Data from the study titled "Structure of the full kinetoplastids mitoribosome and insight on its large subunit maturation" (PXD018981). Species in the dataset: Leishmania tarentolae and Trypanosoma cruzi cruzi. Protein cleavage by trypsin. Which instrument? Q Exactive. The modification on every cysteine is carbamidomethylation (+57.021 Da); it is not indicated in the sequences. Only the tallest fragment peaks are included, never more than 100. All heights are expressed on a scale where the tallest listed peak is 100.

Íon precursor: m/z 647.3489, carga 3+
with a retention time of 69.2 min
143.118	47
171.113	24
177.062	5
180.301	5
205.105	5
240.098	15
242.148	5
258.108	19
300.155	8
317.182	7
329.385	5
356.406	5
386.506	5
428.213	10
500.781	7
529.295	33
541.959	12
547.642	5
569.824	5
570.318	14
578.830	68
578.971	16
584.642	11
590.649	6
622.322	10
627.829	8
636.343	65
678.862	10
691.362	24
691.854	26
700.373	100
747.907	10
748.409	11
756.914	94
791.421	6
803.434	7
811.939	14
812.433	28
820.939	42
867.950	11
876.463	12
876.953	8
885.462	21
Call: GLEQLQDVPTSTSRRPR (probable, 90%)
Mods: none | Precursor mass error: +0.7 ppm | Matched intensity: 84% | Measured neutral mass: 1939.025 Da | Order not fixed by the main ion series: G1-L2, P9-R17
What each peak is:
y12(2+) 700.373
y13(2+) 756.914
y10(2+) 578.830
y11(2+) 636.343
a2 143.118
y14(2+) 820.939
y9(2+) 529.295
y14-17(2+) 812.433
y12-17(2+) 691.854
y12-18(2+) 691.362
b2 171.113
y15(2+) 885.462
int EQ 258.108
int EQ-18 240.098
y10-17(2+) 570.318
y14-18(2+) 811.939
y15-18(2+) 876.463
y13-18(2+) 13C 748.409
b4 428.213
y13-18(2+) 747.907
b3 300.155
y11-17(2+) 627.829
y15-17(2+) 876.953
y15(3+) 590.649
y10-18(2+) 569.824
int QL 242.148